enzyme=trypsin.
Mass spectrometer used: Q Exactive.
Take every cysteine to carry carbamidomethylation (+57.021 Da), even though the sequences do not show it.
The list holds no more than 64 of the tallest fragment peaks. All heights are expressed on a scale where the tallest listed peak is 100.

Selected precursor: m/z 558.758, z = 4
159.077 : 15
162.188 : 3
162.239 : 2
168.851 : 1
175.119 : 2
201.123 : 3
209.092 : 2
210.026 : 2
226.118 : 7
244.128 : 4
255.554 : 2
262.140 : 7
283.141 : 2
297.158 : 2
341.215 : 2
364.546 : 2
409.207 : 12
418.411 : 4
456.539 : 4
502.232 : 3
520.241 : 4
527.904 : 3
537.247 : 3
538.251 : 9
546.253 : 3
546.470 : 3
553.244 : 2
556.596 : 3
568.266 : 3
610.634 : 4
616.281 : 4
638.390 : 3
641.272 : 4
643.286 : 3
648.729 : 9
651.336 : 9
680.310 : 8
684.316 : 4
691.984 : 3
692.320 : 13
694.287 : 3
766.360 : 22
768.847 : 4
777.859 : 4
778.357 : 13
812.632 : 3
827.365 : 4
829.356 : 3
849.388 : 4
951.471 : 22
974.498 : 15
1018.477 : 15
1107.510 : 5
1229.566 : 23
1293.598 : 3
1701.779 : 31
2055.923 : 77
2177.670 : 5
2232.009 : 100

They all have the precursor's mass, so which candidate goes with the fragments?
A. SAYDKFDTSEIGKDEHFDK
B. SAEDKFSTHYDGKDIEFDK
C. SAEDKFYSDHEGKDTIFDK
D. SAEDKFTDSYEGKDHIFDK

The answer is B.

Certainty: 99%
Peak identities:
m/z 262.140: y2
m/z 409.207: y3
m/z 538.251: y4
m/z 651.336: y5
m/z 766.360: y6
m/z 951.471: y8
m/z 1229.566: y10
m/z 777.859: y13(2+)
m/z 1701.779: y14
m/z 610.634: y15(3+)
m/z 691.984: y17(3+)
m/z 159.077: b2
m/z 502.232: b9(2+)
m/z 641.272: b11(2+)
m/z 527.904: b14(3+)
m/z 244.128: y2-H2O
m/z 520.241: y4-H2O
m/z 768.847: y13-H2O(2+)
m/z 2055.923: y17-H2O
m/z 2232.009: precursor